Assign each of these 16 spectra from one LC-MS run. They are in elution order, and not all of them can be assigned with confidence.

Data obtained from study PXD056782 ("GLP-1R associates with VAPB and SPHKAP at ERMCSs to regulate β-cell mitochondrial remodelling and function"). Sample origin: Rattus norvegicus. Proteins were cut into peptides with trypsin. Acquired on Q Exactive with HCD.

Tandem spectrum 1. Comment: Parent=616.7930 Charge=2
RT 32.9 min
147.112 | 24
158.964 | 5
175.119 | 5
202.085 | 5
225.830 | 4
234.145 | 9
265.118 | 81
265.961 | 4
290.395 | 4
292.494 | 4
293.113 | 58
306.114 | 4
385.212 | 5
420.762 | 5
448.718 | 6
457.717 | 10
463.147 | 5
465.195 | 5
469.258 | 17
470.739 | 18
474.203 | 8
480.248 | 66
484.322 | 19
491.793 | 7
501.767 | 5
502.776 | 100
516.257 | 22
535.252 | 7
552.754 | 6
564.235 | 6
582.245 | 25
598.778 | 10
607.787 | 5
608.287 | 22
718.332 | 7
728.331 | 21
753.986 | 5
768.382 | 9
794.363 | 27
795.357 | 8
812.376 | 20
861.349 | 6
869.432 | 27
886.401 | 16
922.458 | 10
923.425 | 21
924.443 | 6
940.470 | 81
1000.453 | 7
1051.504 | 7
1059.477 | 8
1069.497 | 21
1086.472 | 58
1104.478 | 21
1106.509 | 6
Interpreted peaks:
940.470,y8
265.118,a2
1086.472,b9
293.113,b2
869.432,y7
147.112,y1
608.287,precursor-17^2+
1069.497,y9
470.739,y8^2+
922.458,y8-18
768.382,y6
1051.504,y9-18
535.252,y9^2+
465.195,b4
607.787,precursor-18^2+
Peptide call: YEATVEENKK plus a sodium ion in place of a proton (+21.982 Da), site not determined [90%]
Protein match: RCG31143 (Mycbp, A6IS38)

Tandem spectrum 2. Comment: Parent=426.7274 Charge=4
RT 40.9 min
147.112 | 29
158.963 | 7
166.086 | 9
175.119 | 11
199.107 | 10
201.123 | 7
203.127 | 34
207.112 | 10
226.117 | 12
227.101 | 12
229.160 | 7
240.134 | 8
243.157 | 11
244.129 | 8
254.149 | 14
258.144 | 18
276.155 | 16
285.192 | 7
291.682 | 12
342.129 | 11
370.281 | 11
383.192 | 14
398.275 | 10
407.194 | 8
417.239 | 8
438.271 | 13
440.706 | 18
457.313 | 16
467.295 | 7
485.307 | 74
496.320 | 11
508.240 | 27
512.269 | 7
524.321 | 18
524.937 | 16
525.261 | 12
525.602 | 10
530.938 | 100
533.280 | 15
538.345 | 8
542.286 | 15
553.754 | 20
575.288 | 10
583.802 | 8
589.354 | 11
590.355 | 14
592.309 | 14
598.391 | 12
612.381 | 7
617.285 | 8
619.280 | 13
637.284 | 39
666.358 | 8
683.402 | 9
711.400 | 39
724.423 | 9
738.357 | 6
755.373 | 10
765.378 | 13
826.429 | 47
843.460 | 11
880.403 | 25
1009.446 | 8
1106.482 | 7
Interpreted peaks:
530.938,y14^3+
637.284,y5
147.112,y1
508.240,y4
880.403,y7
553.754,y9^2+
258.144,y2-18
440.706,y7^2+
276.155,y2
383.192,y6^2+
765.378,y6
598.391,b6
370.281,a4
342.129,int PED
398.275,b4
407.194,y3
1009.446,y8
285.192,int GGK[Trimethyl]
Peptide call: LGGK[Trimethyl]LSPEDKETMEK [85%]
Elemental formula: C73H126N18O26S; Protein match: Endoplasmic reticulum chaperone BiP (Hspa5, P06761); Order taken from the database: G2-K4, L5-S6

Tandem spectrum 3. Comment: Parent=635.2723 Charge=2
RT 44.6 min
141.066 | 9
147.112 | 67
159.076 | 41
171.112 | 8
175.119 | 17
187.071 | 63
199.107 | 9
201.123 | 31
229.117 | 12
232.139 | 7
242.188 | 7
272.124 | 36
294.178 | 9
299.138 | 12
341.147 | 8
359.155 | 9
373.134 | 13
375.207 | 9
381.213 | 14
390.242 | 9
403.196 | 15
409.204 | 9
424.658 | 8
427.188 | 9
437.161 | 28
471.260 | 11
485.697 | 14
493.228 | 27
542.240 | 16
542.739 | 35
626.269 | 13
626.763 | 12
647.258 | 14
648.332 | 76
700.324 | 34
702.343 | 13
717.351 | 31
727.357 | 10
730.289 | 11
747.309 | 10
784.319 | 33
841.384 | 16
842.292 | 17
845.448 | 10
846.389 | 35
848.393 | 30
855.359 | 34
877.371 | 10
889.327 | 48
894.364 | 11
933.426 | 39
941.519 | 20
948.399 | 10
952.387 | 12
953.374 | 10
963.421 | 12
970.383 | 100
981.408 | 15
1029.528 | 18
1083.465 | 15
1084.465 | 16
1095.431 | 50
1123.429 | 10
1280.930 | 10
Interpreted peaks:
970.383,y8
147.112,y1
187.071,b2
1095.431,a10
889.327,b8
159.076,a2
855.359,y7
784.319,y6
1084.465,y9 13C
542.240,y9^2+
1083.465,y9
485.697,y8^2+
381.213,y3
647.258,y5
626.269,precursor-18^2+
952.387,y8-18
626.763,precursor-17^2+
1123.429,b10
953.374,y8-17
294.178,y2
Peptide call: GEIDAHEDSFK with a sodium ion in place of a proton (+21.982 Da) (unlocalised) [90%]

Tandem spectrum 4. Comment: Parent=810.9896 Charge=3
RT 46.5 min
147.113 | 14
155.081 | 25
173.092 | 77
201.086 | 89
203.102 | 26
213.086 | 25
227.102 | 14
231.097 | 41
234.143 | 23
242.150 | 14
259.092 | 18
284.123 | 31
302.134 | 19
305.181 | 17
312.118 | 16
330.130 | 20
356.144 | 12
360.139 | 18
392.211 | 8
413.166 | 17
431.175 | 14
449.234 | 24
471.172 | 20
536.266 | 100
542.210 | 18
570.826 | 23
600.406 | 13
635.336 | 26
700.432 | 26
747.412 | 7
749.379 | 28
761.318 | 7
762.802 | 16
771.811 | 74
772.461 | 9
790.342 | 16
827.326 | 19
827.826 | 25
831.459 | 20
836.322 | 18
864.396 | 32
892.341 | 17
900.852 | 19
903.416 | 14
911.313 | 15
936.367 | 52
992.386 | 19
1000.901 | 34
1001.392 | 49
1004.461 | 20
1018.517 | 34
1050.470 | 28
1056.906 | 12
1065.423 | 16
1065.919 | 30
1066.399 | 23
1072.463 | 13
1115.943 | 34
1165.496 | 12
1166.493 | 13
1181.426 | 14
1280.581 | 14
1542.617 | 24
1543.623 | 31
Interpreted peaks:
536.266,y6
201.086,b2
173.092,a2
936.367,y18^2+
231.097,int ET
1000.901,y19^2+
1115.943,y21^2+
864.396,y9
284.123,b3-18
1065.919,y20^2+ 13C
1050.470,y11
749.379,y8
203.102,int ET-28
635.336,y7
827.826,y16-17^2+
213.086,int ET-18
449.234,y5
234.143,y2
471.172,int PEED
330.130,int EEA
302.134,b3
992.386,y19-17^2+
827.326,y16-18^2+
900.852,y17^2+
360.139,int ETE
836.322,y16^2+
259.092,int EE
542.210,b5-18
892.341,y17-17^2+
305.181,y3
413.166,b4-18
1065.423,y20^2+
312.118,int EEA-18
911.313,b8
227.102,int PE
147.113,y1
431.175,b4
1166.493,y12 13C
1165.496,y12
356.144,int PEE
1056.906,y20-17^2+
392.211,y4
Peptide call: AETEEAEEPEEDGEDNVSGSASK with a sodium ion in place of a proton (+21.982 Da) (unlocalised) [90%]
Protein match: Microtubule-associated protein 1B (Map1b, P15205)

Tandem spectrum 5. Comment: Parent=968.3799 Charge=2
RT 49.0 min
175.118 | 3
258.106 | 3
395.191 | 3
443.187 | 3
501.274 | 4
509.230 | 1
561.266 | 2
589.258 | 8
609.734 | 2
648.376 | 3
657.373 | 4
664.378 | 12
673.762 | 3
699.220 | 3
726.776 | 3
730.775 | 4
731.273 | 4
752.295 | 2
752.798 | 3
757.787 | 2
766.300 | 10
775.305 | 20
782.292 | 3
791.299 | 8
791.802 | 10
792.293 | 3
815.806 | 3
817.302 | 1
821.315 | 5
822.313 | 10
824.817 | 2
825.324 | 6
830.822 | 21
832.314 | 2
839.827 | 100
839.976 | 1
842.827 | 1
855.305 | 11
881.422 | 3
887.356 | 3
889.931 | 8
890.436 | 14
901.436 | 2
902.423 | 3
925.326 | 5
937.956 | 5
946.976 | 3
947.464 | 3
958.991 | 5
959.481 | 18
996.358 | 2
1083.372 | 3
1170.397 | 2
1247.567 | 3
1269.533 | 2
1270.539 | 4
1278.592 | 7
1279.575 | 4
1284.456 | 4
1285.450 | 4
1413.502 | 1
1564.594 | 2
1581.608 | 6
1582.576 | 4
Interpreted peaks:
1581.608,y16
925.326,y9
1285.450,y13 13C
1284.456,y13
699.220,y7
1083.372,y11
258.106,b3
1170.397,y12
996.358,y10
1564.594,y16-17
1413.502,y14
Peptide call: AADPPAENSSAPEAEQGGAE, carrying a calcium ion in place of two protons (+37.947 Da) at an undetermined site [40%]

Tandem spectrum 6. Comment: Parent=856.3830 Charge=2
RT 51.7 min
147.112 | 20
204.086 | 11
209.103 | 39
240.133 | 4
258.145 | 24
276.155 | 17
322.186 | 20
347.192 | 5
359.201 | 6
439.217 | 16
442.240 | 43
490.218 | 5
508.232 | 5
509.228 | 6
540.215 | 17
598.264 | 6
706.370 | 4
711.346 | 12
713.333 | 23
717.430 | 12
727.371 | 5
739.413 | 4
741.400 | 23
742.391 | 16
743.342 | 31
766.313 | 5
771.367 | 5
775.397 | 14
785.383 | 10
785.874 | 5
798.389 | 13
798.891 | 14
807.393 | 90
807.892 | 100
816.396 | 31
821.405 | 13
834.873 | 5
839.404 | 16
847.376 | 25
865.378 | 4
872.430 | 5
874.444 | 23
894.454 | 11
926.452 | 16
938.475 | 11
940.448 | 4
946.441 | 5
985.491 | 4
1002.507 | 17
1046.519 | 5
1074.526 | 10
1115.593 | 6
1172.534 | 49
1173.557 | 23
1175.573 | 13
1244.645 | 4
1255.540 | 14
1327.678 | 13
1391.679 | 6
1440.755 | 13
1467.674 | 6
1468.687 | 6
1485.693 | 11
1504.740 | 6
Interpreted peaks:
807.892,precursor-98^2+ 13C
807.393,precursor-98^2+
1172.534,y10
442.240,b4-98
847.376,y7
258.145,y2-18
147.112,y1
276.155,y2
540.215,b4
439.217,y3
1255.540,b11-18
1175.573,b11-98
1074.526,b10-98
1468.687,b13-98 13C
359.201,b3
1467.674,b13-98
766.313,b6
946.441,y8
865.378,b7
Peptide call: TTRT[Phospho]PEVSGYTYEK [98%]
Elemental formula: C71H111N18O29P; Protein match: Microtubule-associated protein 1B (Map1b, P15205); Order taken from the database: T1-R3, P5-E6, S8-T11

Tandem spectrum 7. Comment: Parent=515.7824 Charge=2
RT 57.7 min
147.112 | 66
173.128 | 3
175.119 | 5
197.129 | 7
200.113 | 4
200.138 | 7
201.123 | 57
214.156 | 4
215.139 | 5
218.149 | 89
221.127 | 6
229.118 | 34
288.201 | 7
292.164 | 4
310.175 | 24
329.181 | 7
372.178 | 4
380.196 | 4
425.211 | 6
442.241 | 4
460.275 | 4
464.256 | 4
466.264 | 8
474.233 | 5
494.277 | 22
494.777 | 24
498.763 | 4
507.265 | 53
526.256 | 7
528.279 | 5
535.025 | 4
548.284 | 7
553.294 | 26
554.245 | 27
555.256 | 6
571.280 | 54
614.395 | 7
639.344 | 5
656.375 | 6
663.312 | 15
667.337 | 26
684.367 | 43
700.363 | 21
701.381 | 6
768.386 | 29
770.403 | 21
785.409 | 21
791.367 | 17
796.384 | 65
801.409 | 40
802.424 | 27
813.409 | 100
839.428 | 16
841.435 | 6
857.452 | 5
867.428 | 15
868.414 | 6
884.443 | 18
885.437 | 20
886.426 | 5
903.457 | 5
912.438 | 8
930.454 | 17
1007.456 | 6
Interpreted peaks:
813.409,b6
218.149,y2
147.112,y1
796.384,b6-17
201.123,y2-17
571.280,b4
507.265,precursor-17^2+
684.367,b5
667.337,b5-17
785.409,a6
884.443,b7
867.428,b7-17
329.181,y3-18
200.138,y2-18
425.211,b3-17
656.375,a5
442.241,b3
200.113,b1
460.275,y4
372.178,int LEE
Peptide call: [Carbamyl]-RLEELEAK [90%]
Elemental formula: C43H75N13O16; Order taken from the database: L2-E3

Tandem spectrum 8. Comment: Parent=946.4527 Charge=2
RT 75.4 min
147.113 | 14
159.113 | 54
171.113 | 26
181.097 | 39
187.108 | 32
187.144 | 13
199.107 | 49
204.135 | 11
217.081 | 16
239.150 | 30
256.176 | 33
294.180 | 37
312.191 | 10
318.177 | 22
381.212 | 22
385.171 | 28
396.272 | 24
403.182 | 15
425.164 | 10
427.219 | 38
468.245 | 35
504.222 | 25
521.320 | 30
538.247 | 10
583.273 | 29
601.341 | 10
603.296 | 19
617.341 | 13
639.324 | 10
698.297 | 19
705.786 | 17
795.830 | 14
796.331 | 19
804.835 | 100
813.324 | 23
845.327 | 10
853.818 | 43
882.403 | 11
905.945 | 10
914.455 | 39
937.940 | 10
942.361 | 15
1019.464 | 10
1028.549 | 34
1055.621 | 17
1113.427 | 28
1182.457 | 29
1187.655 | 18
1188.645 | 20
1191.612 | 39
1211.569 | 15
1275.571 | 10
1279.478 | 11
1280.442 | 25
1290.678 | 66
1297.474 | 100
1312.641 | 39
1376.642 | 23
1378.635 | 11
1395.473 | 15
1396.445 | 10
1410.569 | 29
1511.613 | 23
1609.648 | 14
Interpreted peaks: no ion series assigned
Peptide call: none found

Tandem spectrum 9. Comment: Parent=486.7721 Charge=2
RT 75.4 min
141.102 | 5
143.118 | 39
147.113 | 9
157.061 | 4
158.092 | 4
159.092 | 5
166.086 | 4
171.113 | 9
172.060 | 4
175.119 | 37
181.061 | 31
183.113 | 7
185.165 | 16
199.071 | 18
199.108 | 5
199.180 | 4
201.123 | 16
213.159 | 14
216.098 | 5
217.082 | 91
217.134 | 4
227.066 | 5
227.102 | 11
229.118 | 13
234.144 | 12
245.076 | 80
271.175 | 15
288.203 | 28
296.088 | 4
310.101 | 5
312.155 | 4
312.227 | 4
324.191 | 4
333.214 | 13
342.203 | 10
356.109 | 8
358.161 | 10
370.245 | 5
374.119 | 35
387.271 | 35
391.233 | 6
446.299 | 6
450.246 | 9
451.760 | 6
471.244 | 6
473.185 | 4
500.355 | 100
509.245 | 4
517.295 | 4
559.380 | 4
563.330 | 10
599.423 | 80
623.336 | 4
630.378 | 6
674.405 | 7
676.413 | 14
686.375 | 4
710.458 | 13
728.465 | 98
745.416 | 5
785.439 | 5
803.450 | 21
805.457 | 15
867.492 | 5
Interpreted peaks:
500.355,y4
728.465,y6
217.082,a2
245.076,b2
599.423,y5
175.119,y1
387.271,y3
374.119,b3
288.203,y2
201.123,int EV-28
185.165,int VL-28
271.175,y2-17
213.159,int VL
229.118,int EV
710.458,y6-18
358.161,int EEV
342.203,int EVL
356.109,b3-18
471.244,int EEVL
370.245,y3-17
227.066,b2-18
158.092,y1-17
324.191,int EVL-18
473.185,b4
312.227,int VLV
Peptide call: DEEVLVLR [99%]
Elemental formula: C42H73N11O15; Order taken from the database: D1-E2

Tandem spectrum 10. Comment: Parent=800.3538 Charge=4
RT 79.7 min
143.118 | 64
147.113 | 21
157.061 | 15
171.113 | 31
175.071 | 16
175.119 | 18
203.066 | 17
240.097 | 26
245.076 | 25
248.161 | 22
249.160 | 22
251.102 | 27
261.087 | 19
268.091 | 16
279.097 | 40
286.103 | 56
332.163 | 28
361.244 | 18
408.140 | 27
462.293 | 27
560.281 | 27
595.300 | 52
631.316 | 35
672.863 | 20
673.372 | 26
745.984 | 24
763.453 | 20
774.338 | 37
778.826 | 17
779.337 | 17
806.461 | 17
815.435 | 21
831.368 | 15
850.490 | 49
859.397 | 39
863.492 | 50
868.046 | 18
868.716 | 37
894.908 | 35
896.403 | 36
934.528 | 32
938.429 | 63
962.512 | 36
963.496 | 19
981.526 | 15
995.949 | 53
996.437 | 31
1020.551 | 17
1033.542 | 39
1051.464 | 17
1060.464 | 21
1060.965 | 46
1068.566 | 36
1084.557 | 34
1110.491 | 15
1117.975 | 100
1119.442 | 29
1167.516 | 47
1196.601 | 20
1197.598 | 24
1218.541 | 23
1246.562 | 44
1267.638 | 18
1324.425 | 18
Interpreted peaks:
1117.975,y18^2+
143.118,a2
938.429,y15^2+
995.949,y16^2+
595.300,y4
1167.516,y8
1060.965,y17^2+ 13C
1246.562,y21^2+
859.397,y13^2+
774.338,y11^2+
896.403,y6
894.908,y14^2+
171.113,b2
408.140,int YDE
1060.464,y17^2+
175.119,y1
1051.464,y17-18^2+
831.368,y21^3+
Peptide call: AVYDEQGTVDEDSAGLHQDRDWDAYWR with an M+1 precursor [99%]
Elemental formula: C138H193N39O50; Protein match: DnaJ heat shock protein family (Hsp40) member C9 (Dnajc9, A0ABK0KXH0); Order taken from the database: A1-V2, Y3-Q6, G7-V9, G15-L16, H17-D19, R20-D21, W22-D23, A24-W26

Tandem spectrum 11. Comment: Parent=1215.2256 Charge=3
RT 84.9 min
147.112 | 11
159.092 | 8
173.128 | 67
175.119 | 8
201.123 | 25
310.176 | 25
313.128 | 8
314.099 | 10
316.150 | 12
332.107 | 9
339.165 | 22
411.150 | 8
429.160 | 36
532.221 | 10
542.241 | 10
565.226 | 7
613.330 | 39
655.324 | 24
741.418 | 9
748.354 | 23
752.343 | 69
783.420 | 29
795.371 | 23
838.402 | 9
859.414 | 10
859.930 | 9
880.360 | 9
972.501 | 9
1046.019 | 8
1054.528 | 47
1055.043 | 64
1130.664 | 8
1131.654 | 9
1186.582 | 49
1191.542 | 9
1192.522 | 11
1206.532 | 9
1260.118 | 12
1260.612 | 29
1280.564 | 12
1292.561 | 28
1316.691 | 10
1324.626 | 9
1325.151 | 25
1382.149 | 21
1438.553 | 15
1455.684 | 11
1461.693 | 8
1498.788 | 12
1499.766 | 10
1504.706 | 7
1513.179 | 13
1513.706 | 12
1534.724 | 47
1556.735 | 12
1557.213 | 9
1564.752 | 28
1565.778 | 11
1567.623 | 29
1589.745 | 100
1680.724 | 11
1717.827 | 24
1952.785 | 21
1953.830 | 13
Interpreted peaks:
1589.745,y14
752.343,y6
173.128,a2
1186.582,y21^2+
429.160,int PESD
1260.612,y22^2+ 13C
1567.623,b14-17
1292.561,y11
310.176,y2
201.123,b2
1717.827,y15
655.324,int PESDIL
795.371,y14^2+
1382.149,y24^2+
1260.118,y22^2+
316.150,b3
1455.684,y25^2+
147.112,y1
542.241,int PESDI
532.221,b5
314.099,int DDT-18
859.414,y15^2+
880.360,b8
1324.626,y23^2+
332.107,int DDT
1191.542,y10
972.501,y17^2+
Peptide call: SIDDTSNFDEFPESDILKPTVTTSNHPETDYK with an M+1 precursor [95%]
Elemental formula: C158H236N38O61; Protein match: non-specific serine/threonine protein kinase (Stk38, A0A8I6GKQ3); Order taken from the database: S1-I2, D4-T5, S6-N7, P12-D15, P19-V21, T23-H26, P27-D30

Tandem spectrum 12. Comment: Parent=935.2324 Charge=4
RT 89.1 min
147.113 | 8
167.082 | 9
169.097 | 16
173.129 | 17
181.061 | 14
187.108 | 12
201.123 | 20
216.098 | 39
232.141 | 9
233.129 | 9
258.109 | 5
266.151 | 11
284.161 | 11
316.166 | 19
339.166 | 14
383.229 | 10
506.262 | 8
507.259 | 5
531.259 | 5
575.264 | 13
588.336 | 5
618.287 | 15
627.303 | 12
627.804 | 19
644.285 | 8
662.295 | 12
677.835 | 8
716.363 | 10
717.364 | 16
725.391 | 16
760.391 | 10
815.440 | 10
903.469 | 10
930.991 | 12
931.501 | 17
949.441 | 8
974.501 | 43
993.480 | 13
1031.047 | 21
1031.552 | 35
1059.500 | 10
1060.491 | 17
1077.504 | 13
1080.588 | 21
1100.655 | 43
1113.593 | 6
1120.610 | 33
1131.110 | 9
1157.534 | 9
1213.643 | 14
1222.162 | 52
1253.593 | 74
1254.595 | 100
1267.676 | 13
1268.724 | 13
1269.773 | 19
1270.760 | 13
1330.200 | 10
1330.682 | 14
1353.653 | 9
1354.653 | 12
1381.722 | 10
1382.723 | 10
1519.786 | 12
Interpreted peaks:
1222.162,y23^2+
974.501,y18^2+
216.098,b2
1031.552,y19^2+ 13C
1120.610,y10
1031.047,y19^2+
1080.588,y20^2+
201.123,y2-17
316.166,int PAF
931.501,y17^2+ 13C
725.391,y6
1213.643,y23-17^2+
1267.676,y11
575.264,int PAFMQ
1077.504,b10
930.991,y17^2+
662.295,b6
284.161,int PSV
266.151,int PSV-18
1382.723,y12 13C
383.229,int PSVV
1059.500,b10-18
1381.722,y12
644.285,b6-18
147.113,y1
531.259,b5
588.336,y5
Peptide call: SQPAFMQSSLSQPSVVLSGTALHNFPAVQHQELAK with an M+3 precursor [90%]
Elemental formula: C165H260N46O51S; Protein match: Proline-rich coiled-coil 2C (Prrc2c, A0ABK0LXS5); Order taken from the database: S1-Q2, P3-F5, Q7-L10, S11-Q12, P13-V15, G19-H23, P26-Q29, Q31-A34

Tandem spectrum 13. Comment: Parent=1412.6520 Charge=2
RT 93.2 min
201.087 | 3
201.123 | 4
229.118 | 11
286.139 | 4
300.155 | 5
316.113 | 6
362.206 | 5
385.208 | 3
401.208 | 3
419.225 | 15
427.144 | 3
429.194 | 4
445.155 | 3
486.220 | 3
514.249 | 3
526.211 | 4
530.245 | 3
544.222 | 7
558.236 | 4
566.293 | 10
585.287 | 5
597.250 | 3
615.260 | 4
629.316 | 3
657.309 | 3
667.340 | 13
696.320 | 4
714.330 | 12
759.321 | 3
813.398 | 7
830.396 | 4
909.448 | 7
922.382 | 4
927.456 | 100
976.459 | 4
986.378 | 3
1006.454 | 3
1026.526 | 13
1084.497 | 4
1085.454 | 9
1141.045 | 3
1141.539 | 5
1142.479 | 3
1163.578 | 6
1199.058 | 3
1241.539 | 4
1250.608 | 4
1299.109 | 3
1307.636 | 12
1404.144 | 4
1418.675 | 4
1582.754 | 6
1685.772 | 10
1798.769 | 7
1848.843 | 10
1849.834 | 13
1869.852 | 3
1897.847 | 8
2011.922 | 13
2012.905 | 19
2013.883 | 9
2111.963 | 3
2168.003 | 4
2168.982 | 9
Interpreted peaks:
927.456,y9
419.225,y5
667.340,y7
229.118,b2
566.293,y6
1897.847,b17
909.448,y9-18
544.222,b5
316.113,int AED
1141.539,y21^2+ 13C
300.155,b3
362.206,y4
526.211,b5-18
429.194,b4
201.123,a2
830.396,y8
1404.144,precursor-17^2+
445.155,int EAED
1141.045,y21^2+
201.087,int EA
486.220,int N[Deamidated]LQE
1869.852,a17
Peptide call: VEAEDVGVYYCAN[Deamidated]LQELPYTFGGGTK [45%]; else VEAEDVGVYYCANLQ[Deamidated]ELPYTFGGGTK [30%]
Localization is not certain.

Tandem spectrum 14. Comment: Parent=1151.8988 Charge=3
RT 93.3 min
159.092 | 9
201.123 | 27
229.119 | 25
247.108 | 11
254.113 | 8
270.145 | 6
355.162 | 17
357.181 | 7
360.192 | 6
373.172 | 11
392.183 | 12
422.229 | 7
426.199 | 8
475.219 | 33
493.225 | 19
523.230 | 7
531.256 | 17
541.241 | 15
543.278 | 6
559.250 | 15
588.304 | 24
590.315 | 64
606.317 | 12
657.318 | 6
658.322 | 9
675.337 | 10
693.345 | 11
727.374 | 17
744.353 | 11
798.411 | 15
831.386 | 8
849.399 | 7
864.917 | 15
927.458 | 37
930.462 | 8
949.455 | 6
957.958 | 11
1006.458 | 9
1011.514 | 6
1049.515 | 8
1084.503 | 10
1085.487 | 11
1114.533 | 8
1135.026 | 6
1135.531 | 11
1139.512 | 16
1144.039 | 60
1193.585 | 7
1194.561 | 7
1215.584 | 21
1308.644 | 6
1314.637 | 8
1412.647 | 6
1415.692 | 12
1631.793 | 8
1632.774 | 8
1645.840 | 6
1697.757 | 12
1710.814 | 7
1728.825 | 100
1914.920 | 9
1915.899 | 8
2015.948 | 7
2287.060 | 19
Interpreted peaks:
531.256,y8^2+
1415.692,b25-18^2+
957.958,b17^2+
1914.920,b17
930.462,b9-18
949.455,b17-17^2+
1308.644,b23-18^2+
Peptide call: IASFEEASLQLMSHIEQFLDTNETLYFM[Oxidation]K with an M+2 precursor [20%]; else ISENYSDKSDVENADESSSSILKPLISPAAER with an M+2 precursor [10%]; else IASFEEASLQLM[Oxidation]SHIEQFLDTNETLYFMK with an M+2 precursor [5%]

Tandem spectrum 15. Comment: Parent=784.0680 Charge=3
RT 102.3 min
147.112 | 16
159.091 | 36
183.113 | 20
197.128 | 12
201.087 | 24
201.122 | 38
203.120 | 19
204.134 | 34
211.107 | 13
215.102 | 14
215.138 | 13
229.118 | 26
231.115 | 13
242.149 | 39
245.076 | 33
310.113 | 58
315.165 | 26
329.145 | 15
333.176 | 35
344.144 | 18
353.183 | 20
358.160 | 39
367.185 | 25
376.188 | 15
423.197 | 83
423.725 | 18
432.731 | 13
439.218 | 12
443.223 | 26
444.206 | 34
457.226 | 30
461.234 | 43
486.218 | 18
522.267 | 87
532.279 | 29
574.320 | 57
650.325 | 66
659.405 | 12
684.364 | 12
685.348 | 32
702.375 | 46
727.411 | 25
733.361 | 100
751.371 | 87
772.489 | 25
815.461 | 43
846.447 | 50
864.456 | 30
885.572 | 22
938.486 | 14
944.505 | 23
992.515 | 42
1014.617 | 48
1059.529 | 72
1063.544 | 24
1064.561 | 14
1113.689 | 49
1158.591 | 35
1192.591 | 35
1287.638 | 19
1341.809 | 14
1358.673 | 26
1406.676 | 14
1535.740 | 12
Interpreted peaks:
733.361,b6-18
522.267,b4
751.371,b6
423.197,b3
1059.529,y9
650.325,b5
310.113,b2
574.320,y5
846.447,b7-18
702.375,y6
461.234,y4
815.461,y7
992.515,b8
242.149,int LQ
358.160,int DEL
201.122,int EV-28
1192.591,b10
333.176,y3
1158.591,y10
444.206,y4-17
204.134,y2
245.076,int DE
685.348,y6-17
457.226,int VDEL
864.456,b7
532.279,b9^2+
229.118,int EV
315.165,y3-18
1358.673,y12
443.223,y4-18
367.185,b6-18^2+
201.087,int AE
1063.544,b9
944.505,y8
1287.638,y11
344.144,int EVD
486.218,int DELQ
423.725,b7-18^2+
147.112,y1
376.188,b6^2+
329.145,int QAE
215.102,int VD
1406.676,b12
211.107,int EV-18
215.138,int TL
432.731,b7^2+
197.128,int TL-18
684.364,y6-18
1535.740,b13
Peptide call: [Carbamyl]-EHLVQTLQAEVDELQIQEGK [80%]

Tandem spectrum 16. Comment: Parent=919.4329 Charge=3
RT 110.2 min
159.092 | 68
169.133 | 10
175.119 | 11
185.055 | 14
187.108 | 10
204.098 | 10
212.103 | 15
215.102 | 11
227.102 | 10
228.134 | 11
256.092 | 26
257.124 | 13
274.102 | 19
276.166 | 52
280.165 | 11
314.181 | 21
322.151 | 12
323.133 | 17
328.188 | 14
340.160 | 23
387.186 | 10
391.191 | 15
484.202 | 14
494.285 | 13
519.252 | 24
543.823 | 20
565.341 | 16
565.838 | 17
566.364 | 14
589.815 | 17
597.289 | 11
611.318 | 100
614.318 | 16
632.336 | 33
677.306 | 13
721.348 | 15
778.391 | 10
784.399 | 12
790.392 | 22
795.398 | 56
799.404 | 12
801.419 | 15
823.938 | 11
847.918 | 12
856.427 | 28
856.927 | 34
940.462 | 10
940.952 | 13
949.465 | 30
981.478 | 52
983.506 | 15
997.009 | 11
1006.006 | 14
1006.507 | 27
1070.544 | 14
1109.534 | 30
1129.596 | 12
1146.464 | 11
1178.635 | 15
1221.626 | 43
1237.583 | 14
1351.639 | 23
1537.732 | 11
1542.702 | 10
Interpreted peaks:
159.092,W immonium
795.398,y6
981.478,y7
276.166,y2
632.336,y5
1109.534,y8
256.092,b3-18
519.252,y4
1351.639,y10
274.102,b3
614.318,b6
391.191,y3
484.202,b5-17
185.055,b2-18
1237.583,y9
175.119,y1
597.289,b6-17
387.186,b4
Peptide call: DSALNLFNDPMWNQQWYLQDTR with an M+1 precursor [85%]; else DSALNLFN[Deamidated]DPMWNQQWYLQDTR [5%]
Deamidation and a 13C precursor both add about 1 Da.
Elemental formula: C123H175N33O38S; Protein match: Neuroendocrine convertase 1 (Pcsk1, P28840); Order taken from the database: D1-A3, N5-L6, F7-W12